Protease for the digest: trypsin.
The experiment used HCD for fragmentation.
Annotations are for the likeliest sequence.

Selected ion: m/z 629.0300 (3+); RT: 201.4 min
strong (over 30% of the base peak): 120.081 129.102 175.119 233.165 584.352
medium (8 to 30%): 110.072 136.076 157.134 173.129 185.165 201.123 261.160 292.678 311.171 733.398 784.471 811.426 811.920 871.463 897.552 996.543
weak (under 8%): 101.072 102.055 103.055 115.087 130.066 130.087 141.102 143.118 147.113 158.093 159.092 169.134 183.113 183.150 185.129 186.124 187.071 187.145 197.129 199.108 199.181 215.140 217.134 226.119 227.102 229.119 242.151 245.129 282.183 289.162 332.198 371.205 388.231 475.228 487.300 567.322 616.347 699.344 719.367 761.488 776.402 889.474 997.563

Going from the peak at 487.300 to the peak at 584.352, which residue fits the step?
That is a gap of 97.052, so it matches proline (P) (residue mass 97.053).

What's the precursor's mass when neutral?
1884.068 Da, found by subtracting 1.00728 from the m/z and multiplying the difference by 3.

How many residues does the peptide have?
Length: 17 residues.

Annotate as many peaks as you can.
imm F: 120.081
y5+: 584.352
y1+: 175.119
y7+: 784.471
int. LS-CO: 173.129
int. LS: 201.123
y8+: 897.552
b8-H2O+: 871.463
int. PVN: 311.171
y5++: 292.678
int. PV-CO: 169.134
a1+: 102.055
b2+: 187.071
y4+: 487.300
int. LS-H2O: 183.113
y3+: 388.231
int. PV: 197.129
b7+: 776.402
b8+: 889.474
y5-NH3+: 567.322
y1-NH3+: 158.093
y3-NH3+: 371.205

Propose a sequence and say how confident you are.
EGLSFNKLVLSLPVNVR (prob. 0.90)

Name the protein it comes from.
DBH-like monooxygenase protein 1 (MOXD1, Q6UVY6), residues 533 to 549.

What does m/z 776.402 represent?
The m/z 776.402 peak is b7+, meaning the first 7 residues (EGLSFNK), charge 1+.

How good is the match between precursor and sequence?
-8.0 ppm, based on a calculated m/z of 629.0350.